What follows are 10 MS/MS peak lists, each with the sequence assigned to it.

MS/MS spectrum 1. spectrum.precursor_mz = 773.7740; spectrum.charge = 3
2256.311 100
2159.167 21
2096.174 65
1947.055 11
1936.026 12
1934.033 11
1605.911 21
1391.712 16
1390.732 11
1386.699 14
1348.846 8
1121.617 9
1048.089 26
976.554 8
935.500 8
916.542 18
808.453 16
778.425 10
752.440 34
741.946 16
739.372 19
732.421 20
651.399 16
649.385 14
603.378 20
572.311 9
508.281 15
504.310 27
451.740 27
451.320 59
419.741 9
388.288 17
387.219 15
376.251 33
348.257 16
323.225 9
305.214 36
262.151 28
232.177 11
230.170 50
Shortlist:
1. [TMTpro]-AQVEALK[TMTpro]EEM[Oxidation]DK[TMTpro] - secure, 99%
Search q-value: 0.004
Source protein: Unconventional myosin-Vb (Myo5b, P21271)
Precursor neutral mass: 2318.300 Da
Peak assignments:
451.320  y_1
305.214  intact tag
752.440  prec-CH4SO+++
376.251  b_1
504.310  b_2
732.421  b_4
603.378  b_3
916.542  b_6
348.257  a_1
649.385  y_3-CH4SO
778.425  y_4-CH4SO
1348.846  b_7

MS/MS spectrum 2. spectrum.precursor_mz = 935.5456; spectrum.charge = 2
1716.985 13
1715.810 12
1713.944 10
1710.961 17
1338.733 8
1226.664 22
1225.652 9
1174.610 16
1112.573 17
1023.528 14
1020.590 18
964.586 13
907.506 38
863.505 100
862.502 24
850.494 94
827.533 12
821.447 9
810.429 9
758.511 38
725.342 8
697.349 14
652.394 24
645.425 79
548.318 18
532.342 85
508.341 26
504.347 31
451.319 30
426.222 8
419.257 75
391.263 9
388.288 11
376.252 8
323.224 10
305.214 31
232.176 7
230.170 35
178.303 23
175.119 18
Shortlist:
1. [+304.2071]-NIIIC[+45.9877]LPTGSGK[+304.2071] - probable, 90%
Source protein: Interferon-induced helicase C domain-containing protein 1 (Ifih1, Q8R5F7)
Precursor neutral mass: 1869.077 Da
Peak assignments:
850.494  y_6
532.342  b_2
645.425  b_3
419.257  b_1
907.506  b_5
758.511  b_4
305.214  intact tag
504.347  a_2
451.319  y_1
508.341  y_2
652.394  y_4
1020.590  b_6
1112.573  y_8
1225.652  y_9
391.263  a_1
1338.733  y_10

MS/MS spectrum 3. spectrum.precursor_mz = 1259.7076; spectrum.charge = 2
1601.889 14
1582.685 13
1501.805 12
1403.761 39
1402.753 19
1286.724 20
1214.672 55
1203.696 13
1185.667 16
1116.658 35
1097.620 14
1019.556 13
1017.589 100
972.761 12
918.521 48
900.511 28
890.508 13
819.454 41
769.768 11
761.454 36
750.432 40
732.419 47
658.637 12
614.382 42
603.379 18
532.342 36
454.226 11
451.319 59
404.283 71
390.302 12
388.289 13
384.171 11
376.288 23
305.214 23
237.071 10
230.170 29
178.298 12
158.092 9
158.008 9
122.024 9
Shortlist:
1. [TMTpro]-VQAESVVVSTPVQEFYK[TMTpro] - secure, 99%
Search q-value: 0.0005
Source protein: Obscurin (Obscn, A2AAJ9)
Precursor neutral mass: 2517.401 Da
Peak assignments:
1017.589  b_7
404.283  b_1
451.319  y_1
1214.672  y_7
918.521  b_6
732.419  b_4
614.382  y_2
819.454  b_5
761.454  y_3
532.342  b_2
1116.658  b_8
900.511  b_6-H2O
305.214  intact tag
376.288  a_1
1286.724  b_10-H2O
1402.753  y_9
603.379  b_3
1203.696  b_9
454.226  internal PVQE

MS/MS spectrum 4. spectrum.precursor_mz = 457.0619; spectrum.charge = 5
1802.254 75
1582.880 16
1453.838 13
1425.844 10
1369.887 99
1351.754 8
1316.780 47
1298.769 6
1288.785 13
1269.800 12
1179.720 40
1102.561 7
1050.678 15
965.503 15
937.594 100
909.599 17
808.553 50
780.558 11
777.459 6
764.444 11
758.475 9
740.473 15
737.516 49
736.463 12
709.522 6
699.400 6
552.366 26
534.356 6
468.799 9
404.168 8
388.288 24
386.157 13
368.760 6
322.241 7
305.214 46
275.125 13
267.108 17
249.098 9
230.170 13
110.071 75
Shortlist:
1. [TMTpro]-K[TMTpro]AEIEHHEM[Oxidation]TK[TMTpro] - secure, 99%
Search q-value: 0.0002
Source protein: Protein polybromo-1 (Pbrm1, Q8BSQ9)
Precursor neutral mass: 2280.273 Da
Peak assignments:
937.594  b_3
110.071  immonium H
808.553  b_2
737.516  b_1
1316.780  b_6
305.214  intact tag
1179.720  b_5
552.366  y_2
909.599  a_3
267.108  internal EH
1582.880  b_8
965.503  y_5
1050.678  b_4
1288.785  a_6
386.157  internal EHH-H2O
1453.838  b_7
275.125  internal HH
780.558  a_2
764.444  y_4-CH4SO
1425.844  a_7
249.098  internal EH-H2O
404.168  internal EHH
1102.561  y_6
534.356  y_2-H2O
1298.769  b_6-H2O
709.522  a_1
699.400  y_3

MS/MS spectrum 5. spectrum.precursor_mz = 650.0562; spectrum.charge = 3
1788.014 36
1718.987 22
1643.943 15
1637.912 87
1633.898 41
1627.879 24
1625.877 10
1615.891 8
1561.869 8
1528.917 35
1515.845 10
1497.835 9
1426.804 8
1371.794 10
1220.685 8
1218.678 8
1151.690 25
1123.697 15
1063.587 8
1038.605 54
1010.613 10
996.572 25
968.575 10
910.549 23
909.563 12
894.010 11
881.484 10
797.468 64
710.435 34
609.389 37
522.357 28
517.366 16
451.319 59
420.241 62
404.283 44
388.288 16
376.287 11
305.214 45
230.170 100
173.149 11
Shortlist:
1. [TMTpro]-DGK[TMTpro]EISTSAK[TMTpro] - secure, 99%
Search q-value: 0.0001
Source protein: Titin (Ttn, A2ASS6)
Precursor neutral mass: 1947.147 Da
Peak assignments:
797.468  y_5
420.241  b_1
451.319  y_1
1038.605  b_4
305.214  intact tag
609.389  y_3
1528.917  y_9
710.435  y_4
522.357  y_2
1151.690  b_5
910.549  y_6
1123.697  a_5
909.563  b_3
1010.613  a_4
1497.835  b_9
1426.804  b_8

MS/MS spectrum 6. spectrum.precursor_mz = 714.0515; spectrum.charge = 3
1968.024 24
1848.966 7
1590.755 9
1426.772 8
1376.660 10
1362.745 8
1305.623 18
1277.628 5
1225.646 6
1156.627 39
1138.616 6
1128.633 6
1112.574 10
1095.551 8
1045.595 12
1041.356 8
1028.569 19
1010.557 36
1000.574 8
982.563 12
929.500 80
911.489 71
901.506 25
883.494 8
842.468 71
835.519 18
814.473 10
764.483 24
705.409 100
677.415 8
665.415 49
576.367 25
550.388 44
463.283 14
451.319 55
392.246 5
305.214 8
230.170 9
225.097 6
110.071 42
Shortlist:
1. [+304.2071]-SALEHSVQC[+45.9877]AVDVK[+304.2071] - probable, 90%
Source protein: Catalase (Cat, P24270)
Precursor neutral mass: 2139.133 Da
Peak assignments:
705.409  b_4
929.500  b_6
842.468  b_5
911.489  b_6-H2O
451.319  y_1
665.415  y_3
550.388  y_2
110.071  immonium H
1156.627  b_8
1010.557  b_7-H2O
901.506  a_6
576.367  b_3
764.483  y_4
1028.569  b_7
835.519  y_5
1305.623  b_9
463.283  b_2
814.473  a_5
1376.660  b_10
1112.574  y_7
1590.755  b_12
677.415  a_4
305.214  intact tag
1000.574  a_7
1095.551  y_7-NH3
1138.616  b_8-H2O
225.097  internal HS
1128.633  a_8
392.246  b_1
1277.628  a_9

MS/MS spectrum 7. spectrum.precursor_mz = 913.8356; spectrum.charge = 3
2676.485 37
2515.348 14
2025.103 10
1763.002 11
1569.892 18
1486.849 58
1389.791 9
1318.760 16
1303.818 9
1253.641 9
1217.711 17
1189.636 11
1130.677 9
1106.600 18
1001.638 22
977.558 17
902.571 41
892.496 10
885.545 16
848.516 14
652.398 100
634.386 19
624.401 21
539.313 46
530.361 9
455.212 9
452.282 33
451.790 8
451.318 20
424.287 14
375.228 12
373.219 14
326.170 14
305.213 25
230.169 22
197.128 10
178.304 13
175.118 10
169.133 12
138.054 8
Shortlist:
1. [TMTpro]-FSLPVEEM[Oxidation]PATSEVPK[TMTpro]PTR - secure, 99%
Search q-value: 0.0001
Source protein: Nesprin-2 (Syne2, Q6ZWQ0)
Precursor neutral mass: 2738.485 Da
Peak assignments:
652.398  b_3
1486.849  y_11
539.313  b_2
902.571  y_5
452.282  b_1
305.213  intact tag
1001.638  y_6
624.401  a_3
634.386  b_3-H2O
1569.892  y_12-CH4SO
1106.600  b_7
1217.711  y_8
977.558  b_6
885.545  y_5-NH3
1318.760  y_9
326.170  internal PVE
848.516  b_5
373.219  y_3
424.287  a_1
169.133  internal PV-CO
1189.636  b_8-CH4SO
175.118  y_1
197.128  internal PV
892.496  prec-CH4SO+++
455.212  internal PVEE
1130.677  y_7
530.361  internal PK[TMTpro]
1253.641  b_8
1389.791  y_10
451.790  y_5++

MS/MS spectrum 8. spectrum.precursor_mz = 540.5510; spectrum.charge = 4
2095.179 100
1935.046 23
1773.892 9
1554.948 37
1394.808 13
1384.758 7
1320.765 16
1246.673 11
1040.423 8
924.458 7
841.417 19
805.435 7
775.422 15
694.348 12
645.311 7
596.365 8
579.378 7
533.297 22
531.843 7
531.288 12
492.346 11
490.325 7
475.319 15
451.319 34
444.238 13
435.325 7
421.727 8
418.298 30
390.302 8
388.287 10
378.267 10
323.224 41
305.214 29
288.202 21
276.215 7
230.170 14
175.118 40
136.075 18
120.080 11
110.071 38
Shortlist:
1. [TMTpro]-K[TMTpro]M[Oxidation]LEEELEAMRR - probable, 90%
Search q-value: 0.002
Source protein: Desmoplakin (Dsp, E9Q557)
Precursor neutral mass: 2158.175 Da
Peak assignments:
175.118  y_1
305.214  intact tag
533.297  y_4
1320.765  b_6-CH4SO
775.422  y_6
645.311  y_5-NH3
1384.758  b_6
490.325  b_3-H2O++
805.435  b_8-NH3++

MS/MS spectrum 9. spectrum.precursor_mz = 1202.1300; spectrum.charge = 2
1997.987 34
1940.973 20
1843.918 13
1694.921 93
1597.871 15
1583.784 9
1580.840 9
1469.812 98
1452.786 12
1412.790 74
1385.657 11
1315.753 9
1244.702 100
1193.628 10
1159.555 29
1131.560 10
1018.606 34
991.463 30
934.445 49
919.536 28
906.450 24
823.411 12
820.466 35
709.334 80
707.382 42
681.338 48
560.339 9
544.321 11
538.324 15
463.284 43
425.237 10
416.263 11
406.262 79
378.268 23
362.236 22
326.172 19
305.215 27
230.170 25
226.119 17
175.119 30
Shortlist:
1. [+304.2071]-TGPC[+45.9877]PQGPAPEVVIYQQLR - probable, 90%
Source protein: Prostaglandin reductase 1 (Ptgr1, Q91YR9)
Precursor neutral mass: 2402.245 Da
Peak assignments:
1244.702  y_10
1469.812  y_13
1694.921  y_15
709.334  b_4
406.262  b_1
1412.790  y_12
934.445  b_6
681.338  a_4
463.284  b_2
707.382  y_5
820.466  y_6
1997.987  y_18
1018.606  y_8
175.119  y_1
991.463  b_7
1159.555  b_9
919.536  y_7
305.215  intact tag
906.450  a_6
378.268  a_1
1940.973  y_17
326.172  internal PEV
226.119  internal PQ
1597.871  y_14
538.324  internal PEVVI
1843.918  y_16
1452.786  y_13-NH3
544.321  y_4
416.263  y_3
1385.657  b_11
1131.560  a_9
425.237  internal PEVV
1580.840  y_14-NH3
1583.784  b_13
560.339  b_3

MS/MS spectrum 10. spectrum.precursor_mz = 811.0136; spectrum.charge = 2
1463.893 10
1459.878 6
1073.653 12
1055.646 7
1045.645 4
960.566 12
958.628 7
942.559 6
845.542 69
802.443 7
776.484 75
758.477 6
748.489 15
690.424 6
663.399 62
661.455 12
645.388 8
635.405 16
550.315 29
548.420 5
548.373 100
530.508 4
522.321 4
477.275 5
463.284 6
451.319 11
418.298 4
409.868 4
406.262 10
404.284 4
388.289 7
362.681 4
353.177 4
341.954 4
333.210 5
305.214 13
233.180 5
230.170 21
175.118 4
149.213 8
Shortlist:
1. [TMTpro]-TGSLLPSLPK[TMTpro] - secure, 99%
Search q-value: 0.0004
Source protein: Low-density lipoprotein receptor-related protein 2 (Lrp2, A2ARV4)
Precursor neutral mass: 1620.013 Da
Peak assignments:
548.373  y_2
776.484  b_5
845.542  y_5
663.399  b_4
550.315  b_3
635.405  a_4
748.489  y_4
305.214  intact tag
661.455  y_3
1073.653  b_8
960.566  b_7
451.319  y_1
406.262  b_1
645.388  b_4-H2O
958.628  y_6
1055.646  b_8-H2O
942.559  b_7-H2O
463.284  b_2
758.477  b_5-H2O
522.321  a_3

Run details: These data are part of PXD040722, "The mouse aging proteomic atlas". Sample organism: Mus musculus. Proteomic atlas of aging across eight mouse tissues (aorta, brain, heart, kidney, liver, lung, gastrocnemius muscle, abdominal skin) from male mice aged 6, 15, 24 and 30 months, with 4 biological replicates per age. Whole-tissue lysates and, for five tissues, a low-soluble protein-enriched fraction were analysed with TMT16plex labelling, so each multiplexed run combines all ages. Proteins were proteolysed with trypsin. Analysis was carried out on Orbitrap Fusion Lumos.